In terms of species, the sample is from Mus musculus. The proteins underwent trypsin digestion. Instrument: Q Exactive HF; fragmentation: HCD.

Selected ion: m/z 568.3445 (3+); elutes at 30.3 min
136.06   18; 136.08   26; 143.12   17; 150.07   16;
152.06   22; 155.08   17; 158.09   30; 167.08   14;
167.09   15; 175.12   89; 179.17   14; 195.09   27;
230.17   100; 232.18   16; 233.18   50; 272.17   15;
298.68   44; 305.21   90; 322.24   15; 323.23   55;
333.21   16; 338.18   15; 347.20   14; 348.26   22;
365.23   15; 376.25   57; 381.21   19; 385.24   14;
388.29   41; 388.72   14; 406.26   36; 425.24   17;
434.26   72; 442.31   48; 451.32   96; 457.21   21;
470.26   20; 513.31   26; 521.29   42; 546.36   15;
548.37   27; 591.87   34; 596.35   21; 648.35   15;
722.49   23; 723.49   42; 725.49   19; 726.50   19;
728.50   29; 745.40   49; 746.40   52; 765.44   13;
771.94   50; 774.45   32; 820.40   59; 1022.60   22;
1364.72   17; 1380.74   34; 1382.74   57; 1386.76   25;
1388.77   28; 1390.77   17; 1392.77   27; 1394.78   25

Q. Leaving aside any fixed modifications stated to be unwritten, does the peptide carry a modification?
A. Yes. To be listed: a TMTpro tag on the N-terminus, a TMTpro tag on K6 and a TMTpro tag on K7.

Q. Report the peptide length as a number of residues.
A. The peptide is 7 residues long.

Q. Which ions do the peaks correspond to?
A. 451.32 (y1), 442.31 (y2++), 591.87 (y5++), 434.26 (b1), 521.29 (b2), 820.40 (b5), 406.26 (a1), 305.21 (whole tag)

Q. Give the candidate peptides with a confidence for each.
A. {"[TMTpro]-ESPSDK[TMTpro]K[TMTpro]": "good, 90%"}

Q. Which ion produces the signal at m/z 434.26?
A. Ion: b1. m/z: 434.26. Corresponds to the first residue (E), charge 1+.